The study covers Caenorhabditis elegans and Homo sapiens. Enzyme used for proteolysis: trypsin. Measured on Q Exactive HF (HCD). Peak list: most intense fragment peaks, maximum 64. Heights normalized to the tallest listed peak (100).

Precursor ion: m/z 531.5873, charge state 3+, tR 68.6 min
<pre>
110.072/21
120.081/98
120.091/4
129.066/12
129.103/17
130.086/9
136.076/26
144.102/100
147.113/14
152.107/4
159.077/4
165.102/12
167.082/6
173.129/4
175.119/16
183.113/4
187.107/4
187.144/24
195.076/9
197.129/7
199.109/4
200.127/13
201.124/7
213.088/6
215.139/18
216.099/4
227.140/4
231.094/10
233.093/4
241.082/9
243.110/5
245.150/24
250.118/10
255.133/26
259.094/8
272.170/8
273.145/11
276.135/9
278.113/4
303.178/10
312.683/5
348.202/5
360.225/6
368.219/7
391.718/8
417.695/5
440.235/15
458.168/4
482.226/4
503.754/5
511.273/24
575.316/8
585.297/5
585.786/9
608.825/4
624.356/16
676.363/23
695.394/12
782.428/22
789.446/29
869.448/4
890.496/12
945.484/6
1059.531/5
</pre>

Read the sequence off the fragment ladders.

The neutral mass of the precursor (m/z 531.5873, 3+) is 1591.740 Da.

y ladder (C-terminus first), start = water + proton (19.018):
y1 175.119: +156.101 = R
y2 303.178: +128.059 = Q
y3 440.235: +137.057 = H
y4 511.273: +71.038 = A
y5 624.356: +113.083 = L/I
y6 695.394: +71.038 = A
y7 782.428: +87.034 = S
y8 945.484: +163.056 = Y
y9 1059.531: +114.047 = N
What remains between the final y ion and the whole peptide (MH+)? 533.22 = a stretch of undetermined residues

That gives {533.22}NYSALAHQR; these steps do not settle the rest. Each L may be isoleucine.

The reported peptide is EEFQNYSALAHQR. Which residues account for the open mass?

533.22 = EEFQ (calculated 533.212)
Total: 1591.738 Da calculated, 1591.740 Da from the precursor.

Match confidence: almost certain
Assignments:
- 110.07: Imm-H
- 120.08: Imm-F
- 136.08: Imm-Y
- 175.12: y1
- 231.09: a2
- 241.08: b2-H2O
- 259.09: b2
- 303.18: y2
- 312.68: y5²⁺
- 348.20: y6²⁺
- 391.72: y7²⁺
- 440.24: y3
- 511.27: y4
- 585.30: y10-H2O²⁺
- 585.79: y10-NH3²⁺
- 624.36: y5
- 695.39: y6
- 782.43: y7
- 945.48: y8
- 1059.53: y9